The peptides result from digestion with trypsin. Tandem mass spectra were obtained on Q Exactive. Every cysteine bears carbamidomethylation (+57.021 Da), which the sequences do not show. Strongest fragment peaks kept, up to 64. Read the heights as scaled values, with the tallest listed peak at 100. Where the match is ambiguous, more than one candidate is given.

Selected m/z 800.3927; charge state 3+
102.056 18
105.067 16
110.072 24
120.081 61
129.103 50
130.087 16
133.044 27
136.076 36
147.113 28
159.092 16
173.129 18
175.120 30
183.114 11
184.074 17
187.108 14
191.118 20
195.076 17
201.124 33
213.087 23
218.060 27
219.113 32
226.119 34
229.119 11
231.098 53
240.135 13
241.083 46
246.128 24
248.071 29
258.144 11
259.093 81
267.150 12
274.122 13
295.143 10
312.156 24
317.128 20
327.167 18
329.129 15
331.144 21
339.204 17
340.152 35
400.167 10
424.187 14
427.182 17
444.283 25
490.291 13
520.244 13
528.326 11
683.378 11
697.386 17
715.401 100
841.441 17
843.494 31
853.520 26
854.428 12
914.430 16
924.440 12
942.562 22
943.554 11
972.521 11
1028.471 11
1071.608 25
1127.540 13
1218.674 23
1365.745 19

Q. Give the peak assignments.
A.
y1 +K	147.113
y4 +TLE	490.291
y6 +PQ	715.401
y7 +K	843.494
y8 +V	942.562
y9 +E	1071.608
y10 +F	1218.674
y11 +F	1365.745
y11++	683.378
y14++ +GCV	841.441
b2 +EE	259.093
y1-H2O	129.103
y1-NH3	130.087
y2-H2O	258.144
y6-H2O	697.386
b2-H2O	241.083
b3-H2O	340.152
b4-H2O	427.182
a1	102.056
a2	231.098
VS internal	187.108
EV-CO internal	201.124
GC internal	218.060
PQ internal	226.119
EV internal	229.119
CL-CO internal	246.128
SC internal	248.071
FF-CO internal	267.150
CL internal	274.122
FF internal	295.143
GCV internal	317.128
PQT internal	327.167
CLG internal	331.144
FFE internal	424.187
F immonium	120.081
C(cam) immonium	133.044

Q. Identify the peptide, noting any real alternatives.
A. EEVSCLGCVFFEVKPQTLEK (prob. 99%)

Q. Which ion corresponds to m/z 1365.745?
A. m/z 1365.745 corresponds to y11, i.e. the last 11 residues (FFEVKPQTLEK), charge 1+.

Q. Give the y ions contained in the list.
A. y1, y4, y6, y7, y8, y9, y10, y11 and y14.